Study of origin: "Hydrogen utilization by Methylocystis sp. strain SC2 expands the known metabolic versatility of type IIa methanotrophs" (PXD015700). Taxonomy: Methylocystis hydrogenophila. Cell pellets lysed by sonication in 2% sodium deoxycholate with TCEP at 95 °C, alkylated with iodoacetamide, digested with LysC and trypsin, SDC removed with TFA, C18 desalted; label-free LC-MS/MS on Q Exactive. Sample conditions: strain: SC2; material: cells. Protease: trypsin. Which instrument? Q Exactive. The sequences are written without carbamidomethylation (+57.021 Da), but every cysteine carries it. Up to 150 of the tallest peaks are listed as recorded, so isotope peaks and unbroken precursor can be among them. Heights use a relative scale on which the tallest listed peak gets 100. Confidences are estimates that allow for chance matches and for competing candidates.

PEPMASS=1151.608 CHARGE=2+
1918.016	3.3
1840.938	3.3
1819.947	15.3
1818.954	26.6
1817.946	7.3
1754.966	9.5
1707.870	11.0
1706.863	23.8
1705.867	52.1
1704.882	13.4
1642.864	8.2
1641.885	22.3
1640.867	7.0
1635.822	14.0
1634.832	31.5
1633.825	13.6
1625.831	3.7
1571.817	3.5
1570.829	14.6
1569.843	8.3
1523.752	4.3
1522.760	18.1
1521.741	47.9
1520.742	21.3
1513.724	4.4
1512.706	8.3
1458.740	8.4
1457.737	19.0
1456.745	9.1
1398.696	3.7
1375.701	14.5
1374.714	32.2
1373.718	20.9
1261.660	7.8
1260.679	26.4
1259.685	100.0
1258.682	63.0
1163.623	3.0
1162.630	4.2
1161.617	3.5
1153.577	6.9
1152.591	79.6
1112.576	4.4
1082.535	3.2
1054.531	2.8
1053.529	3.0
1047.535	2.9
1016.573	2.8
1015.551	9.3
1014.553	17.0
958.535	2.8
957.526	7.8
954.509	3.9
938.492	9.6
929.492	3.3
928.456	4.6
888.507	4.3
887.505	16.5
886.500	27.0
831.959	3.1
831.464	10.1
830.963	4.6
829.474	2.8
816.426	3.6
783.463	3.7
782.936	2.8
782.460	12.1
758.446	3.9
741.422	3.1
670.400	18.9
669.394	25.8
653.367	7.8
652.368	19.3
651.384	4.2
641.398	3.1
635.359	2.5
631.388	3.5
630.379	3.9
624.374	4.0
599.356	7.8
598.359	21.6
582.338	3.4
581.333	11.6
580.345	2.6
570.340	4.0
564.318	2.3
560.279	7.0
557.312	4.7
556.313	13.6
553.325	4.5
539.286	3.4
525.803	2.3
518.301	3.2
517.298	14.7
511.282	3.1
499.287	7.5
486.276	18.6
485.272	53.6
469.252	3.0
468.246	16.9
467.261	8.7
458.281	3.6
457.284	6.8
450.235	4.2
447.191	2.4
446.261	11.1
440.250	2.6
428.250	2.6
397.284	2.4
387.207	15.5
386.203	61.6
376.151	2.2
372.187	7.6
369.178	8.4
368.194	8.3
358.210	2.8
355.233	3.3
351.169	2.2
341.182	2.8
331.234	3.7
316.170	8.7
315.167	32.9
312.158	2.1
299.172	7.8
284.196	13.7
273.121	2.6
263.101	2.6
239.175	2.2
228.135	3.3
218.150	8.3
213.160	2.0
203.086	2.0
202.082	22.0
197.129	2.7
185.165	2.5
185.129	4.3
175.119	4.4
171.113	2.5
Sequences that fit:
1. SNLAVIAIM(ox)DPFGAGAQLADLAK	0.99
Modifications: oxidation on M9
Chemical formula: C102H168N26O32S
Calculated monoisotopic mass: 2301.2039 Da
Share of listed intensity explained: 48%
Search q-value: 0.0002
Observed mass: 2301.201 Da
Ion assignments: 218.150 is y2; 331.234 is y3; 446.261 is y4; 517.298 is y5; 630.379 is y6; 758.446 is y7; 829.474 is y8; 886.500 is y9; 1014.553 is y11; 1161.617 is y12; 1258.682 is y13; 1373.718 is y14; 1520.742 is y15; 1633.825 is y16; 1817.946 is y18; 202.082 is b2; 315.167 is b3; 386.203 is b4; 485.272 is b5; 598.359 is b6; 669.394 is b7; 428.250 is y4-18; 499.287 is y5-18; 741.422 is y7-17; 1456.745 is y15-64; 1640.867 is y17-64; 368.194 is b4-18; 369.178 is b4-17; 467.261 is b5-18; 468.246 is b5-17; 580.345 is b6-18; 581.333 is b6-17; 651.384 is b7-18; 652.368 is b7-17; 1398.696 is b14-18; 358.210 is a4; 641.398 is a7; 171.113 is internal-AV; 185.129 is internal-LA; 185.165 is internal-VI-28; 213.160 is internal-VI; 228.135 is internal-NL; 284.196 is internal-LAV; 299.172 is internal-NLA; 355.233 is internal-AVIA; 376.151 is internal-IM(ox)D; 397.284 is internal-LAVI; 447.191 is internal-AIM(ox)D; 203.086 is b2 iso1; 316.170 is b3 iso1; 387.207 is b4 iso1; 469.252 is b5-17 iso1; 486.276 is b5 iso1; 518.301 is y5 iso1; 582.338 is b6-17 iso1; 653.367 is b7-17 iso1; 670.400 is b7 iso1; 887.505 is y9 iso1; 888.507 is y9 iso2; 1015.551 is y11 iso1; 1162.630 is y12 iso1; 1374.714 is y14 iso1